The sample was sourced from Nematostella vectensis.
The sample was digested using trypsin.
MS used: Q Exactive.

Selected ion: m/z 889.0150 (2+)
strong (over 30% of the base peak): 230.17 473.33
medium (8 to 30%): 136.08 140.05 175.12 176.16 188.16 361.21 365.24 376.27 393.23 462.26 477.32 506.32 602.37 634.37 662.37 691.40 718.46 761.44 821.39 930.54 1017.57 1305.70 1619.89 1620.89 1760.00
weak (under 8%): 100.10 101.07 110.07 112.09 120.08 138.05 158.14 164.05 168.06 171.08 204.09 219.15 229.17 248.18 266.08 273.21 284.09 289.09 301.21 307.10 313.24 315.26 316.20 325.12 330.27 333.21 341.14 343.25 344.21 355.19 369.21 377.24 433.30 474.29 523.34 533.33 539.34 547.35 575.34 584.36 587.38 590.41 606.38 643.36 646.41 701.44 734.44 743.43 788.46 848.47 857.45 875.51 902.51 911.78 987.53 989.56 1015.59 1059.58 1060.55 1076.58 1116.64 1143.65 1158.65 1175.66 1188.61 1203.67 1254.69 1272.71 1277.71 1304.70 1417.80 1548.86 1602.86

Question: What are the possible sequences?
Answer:
- [+229.1629]-YLQGALNSVEPK[+229.1629] 99%

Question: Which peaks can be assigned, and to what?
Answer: 376.27 y1 +K[+229.1629] | 473.33 y2 +P | 602.37 y3 +E | 701.44 y4 +V | 788.46 y5 +S | 902.51 y6 +N | 1015.59 y7 +L | 1143.65 y9 +GA | 393.23 b1 +[+229.1629]-Y | 506.32 b2 +L | 634.37 b3 +Q | 691.40 b4 +G | 875.51 b6 +AL | 989.56 b7 +N | 1076.58 b8 +S | 1175.66 b9 +V | 1304.70 b10 +E | 584.36 y3-H2O | 1254.69 y10-NH3 | 365.24 a1 | 606.38 a3 | 101.07 imm Q | 136.08 imm Y | 230.17 whole tag

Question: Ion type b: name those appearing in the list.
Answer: b1, b2, b3, b4, b6, b7, b8, b9 and b10.

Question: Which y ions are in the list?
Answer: y1, y2, y3, y4, y5, y6, y7 and y9.

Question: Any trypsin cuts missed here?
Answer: None present.

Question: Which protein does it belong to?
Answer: FAM65 N-terminal domain-containing protein (NEMVEDRAFT_v1g242232, A7S1N8), residues 103 to 114.